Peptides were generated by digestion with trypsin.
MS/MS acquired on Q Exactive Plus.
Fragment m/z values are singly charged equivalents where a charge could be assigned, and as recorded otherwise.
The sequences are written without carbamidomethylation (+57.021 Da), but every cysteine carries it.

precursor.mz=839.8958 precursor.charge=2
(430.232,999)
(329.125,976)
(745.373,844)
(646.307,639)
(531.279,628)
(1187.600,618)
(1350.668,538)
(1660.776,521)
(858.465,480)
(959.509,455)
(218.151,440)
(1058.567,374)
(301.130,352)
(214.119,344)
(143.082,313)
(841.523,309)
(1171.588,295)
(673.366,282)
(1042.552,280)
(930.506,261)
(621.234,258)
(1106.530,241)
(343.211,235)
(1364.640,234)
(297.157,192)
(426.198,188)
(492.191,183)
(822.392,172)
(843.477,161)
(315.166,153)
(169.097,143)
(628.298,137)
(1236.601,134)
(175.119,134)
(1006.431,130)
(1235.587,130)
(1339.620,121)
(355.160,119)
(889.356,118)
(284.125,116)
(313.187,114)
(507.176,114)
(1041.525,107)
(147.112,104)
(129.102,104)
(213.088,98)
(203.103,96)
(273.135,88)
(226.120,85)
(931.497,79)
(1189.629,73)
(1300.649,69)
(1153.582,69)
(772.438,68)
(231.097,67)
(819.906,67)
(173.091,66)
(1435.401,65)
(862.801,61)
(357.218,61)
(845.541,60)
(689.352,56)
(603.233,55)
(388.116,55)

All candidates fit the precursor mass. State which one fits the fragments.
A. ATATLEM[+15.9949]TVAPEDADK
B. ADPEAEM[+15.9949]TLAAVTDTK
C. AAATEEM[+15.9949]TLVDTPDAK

AAATEEM[+15.9949]TLVDTPDAK, listed as C. Number of matched b and y ions: 2 for A, 2 for B and 13 for C.

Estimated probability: 99%
Assigned peaks:
* 147.112 = y1
* 218.151 = y2
* 430.232 = y4
* 531.279 = y5
* 646.307 = y6
* 745.373 = y7
* 858.465 = y8
* 959.509 = y9
* 1235.587 = y11
* 1364.640 = y12
* 143.082 = b2
* 214.119 = b3
* 315.166 = b4
* 129.102 = y1-H2O
* 628.298 = y6-H2O
* 1042.552 = y10-CH4SO
* 1171.588 = y11-CH4SO
* 297.157 = b4-H2O
* 426.198 = b5-H2O
* 173.091 = int. AT
* 203.103 = int. TE-CO
* 213.088 = int. PD
* 231.097 = int. TE
* 284.125 = int. PDA
* 507.176 = int. TEEM[+15.9949]